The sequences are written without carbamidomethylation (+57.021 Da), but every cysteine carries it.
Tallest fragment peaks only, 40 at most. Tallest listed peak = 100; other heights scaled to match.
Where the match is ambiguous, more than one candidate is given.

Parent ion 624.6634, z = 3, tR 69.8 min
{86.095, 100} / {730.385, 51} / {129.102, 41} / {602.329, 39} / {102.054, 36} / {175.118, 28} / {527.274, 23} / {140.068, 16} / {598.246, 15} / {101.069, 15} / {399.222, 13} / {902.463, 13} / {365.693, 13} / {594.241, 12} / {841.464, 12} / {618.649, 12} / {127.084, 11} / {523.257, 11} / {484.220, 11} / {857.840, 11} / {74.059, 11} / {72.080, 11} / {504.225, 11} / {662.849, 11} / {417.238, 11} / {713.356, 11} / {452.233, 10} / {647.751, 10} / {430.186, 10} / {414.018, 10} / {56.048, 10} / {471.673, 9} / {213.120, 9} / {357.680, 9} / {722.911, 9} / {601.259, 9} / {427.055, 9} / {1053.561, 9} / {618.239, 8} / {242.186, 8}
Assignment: IKLEDEIETAQANLER
Estimated confidence: 90%
Other possibilities: none
Modifications: none
Molecular formula: C79H134N22O30
Theoretical neutral mass: 1870.9636 Da
Backbone bonds with an ion: 7 of 15
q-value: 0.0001
Protein match: DNA-binding protein (HFX_2883, I3R8J3)
Protein's organism: Haloferax mediterranei
Observed mass: 1870.968 Da
Residues the ladder does not order: I1-K2, L3-I7, T9-A10, A12-N13, L14-E15
Assignments: 175.118 y1 +R, 417.238 y3 +LE, 602.329 y5 +AN, 730.385 y6 +Q, 365.693 y6^2, 902.463 y8 +TA, 242.186 b2 +IK, 841.464 b7, 713.356 y6-NH3, 1053.561 b9-H2O, 527.274 b9-H2O^2, 618.649 parent-H2O^3, 74.059 imm. T, 86.095 imm. L/I, 102.054 imm. E

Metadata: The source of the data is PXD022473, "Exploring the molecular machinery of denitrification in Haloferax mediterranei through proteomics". Sample species: Haloferax mediterranei ATCC 33500. Experimental condition: strain: R-4 (ATCC 33500); material: membrane fraction (detergent micelles); genotype: wild type; treatment: anaerobic with 50 mM nitrate (denitrifying); time: 6 days anaerobic incubation; medium: 20% salt water with 0.5% yeast extract; extract: Triton X-100 solubilised membrane proteins; method: reversed-phase peptide LC, positive ESI QTOF, Auto MS/MS. Digestion of the proteins employed trypsin. How were the ions fragmented? By CID.